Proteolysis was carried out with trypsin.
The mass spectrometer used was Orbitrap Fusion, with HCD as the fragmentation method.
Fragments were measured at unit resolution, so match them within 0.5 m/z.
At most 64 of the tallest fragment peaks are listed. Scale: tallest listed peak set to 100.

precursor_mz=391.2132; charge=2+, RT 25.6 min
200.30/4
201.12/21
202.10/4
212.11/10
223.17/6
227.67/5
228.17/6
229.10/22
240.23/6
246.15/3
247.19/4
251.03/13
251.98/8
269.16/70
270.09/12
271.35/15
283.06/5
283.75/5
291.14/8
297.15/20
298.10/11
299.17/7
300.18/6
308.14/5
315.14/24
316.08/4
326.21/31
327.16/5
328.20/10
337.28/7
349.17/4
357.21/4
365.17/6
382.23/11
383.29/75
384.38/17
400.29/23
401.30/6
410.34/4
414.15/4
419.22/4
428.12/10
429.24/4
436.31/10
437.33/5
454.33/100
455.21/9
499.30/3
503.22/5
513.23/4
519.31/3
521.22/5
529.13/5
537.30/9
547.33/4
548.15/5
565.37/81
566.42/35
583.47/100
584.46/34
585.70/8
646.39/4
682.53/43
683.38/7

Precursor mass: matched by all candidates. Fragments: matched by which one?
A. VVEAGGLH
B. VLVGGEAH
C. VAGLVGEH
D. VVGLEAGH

A: VVEAGGLH. Ion types: b and y; matched: 9 for A, 1 for B, 2 for C and 3 for D.

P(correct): 99%
Fragment matches:
mz,ion
269.16,y2
326.21,y3
383.29,y4
454.33,y5
583.47,y6
682.53,y7
328.20,b3
513.23,b6
382.23,precursor-H2O 2+
384.38,y4 isotope
455.21,y5 isotope
584.46,y6 isotope
683.38,y7 isotope